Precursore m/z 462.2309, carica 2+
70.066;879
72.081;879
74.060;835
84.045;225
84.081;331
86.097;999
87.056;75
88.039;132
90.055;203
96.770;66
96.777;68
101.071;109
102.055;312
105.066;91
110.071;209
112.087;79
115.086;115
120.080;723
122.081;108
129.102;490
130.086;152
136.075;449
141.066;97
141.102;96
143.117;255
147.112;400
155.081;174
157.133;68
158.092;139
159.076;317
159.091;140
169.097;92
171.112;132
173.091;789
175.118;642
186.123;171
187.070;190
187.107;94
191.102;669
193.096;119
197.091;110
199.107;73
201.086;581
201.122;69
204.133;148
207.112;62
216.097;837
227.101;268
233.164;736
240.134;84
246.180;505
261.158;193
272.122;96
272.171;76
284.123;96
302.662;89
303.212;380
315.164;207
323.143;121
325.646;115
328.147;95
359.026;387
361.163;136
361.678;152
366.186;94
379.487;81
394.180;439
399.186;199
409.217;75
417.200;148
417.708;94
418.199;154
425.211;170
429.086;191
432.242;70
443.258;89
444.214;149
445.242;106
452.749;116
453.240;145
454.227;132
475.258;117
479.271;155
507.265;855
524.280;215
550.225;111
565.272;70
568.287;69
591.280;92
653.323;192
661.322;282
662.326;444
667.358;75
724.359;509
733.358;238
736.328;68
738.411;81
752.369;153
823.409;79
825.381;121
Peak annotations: 86.097 is immonium L/I; 70.066 is immonium P; 507.265 is b6; 74.060 is immonium T; 173.091 is y2-H2O; 191.102 is y2; 394.180 is b5; 102.055 is immonium E; 733.358 is b8; 84.045 is immonium E-H2O; 110.071 is immonium H; 90.055 is y1; 399.186 is y4-H2O; 479.271 is a6; 417.200 is y4; 158.092 is a3; 323.143 is b4; 101.071 is a2; 328.147 is internal-PET; 417.708 is b9^2; 366.186 is a5; 302.662 is b7^2
Suggested sequence: AGGHAIPETA - almost certain
PTMs: none
Molecular formula: C39H62N12O14
Precursor error: -3.9 ppm
Explained intensity: 33%
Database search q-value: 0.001
Neutral mass: 922.447 Da

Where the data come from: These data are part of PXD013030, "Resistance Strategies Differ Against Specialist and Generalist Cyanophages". The sample: organism: Synechococcus; treatment: cyanophage infection. Proteolysis was carried out with trypsin. Note that the data were acquired on Q Exactive with HCD fragmentation.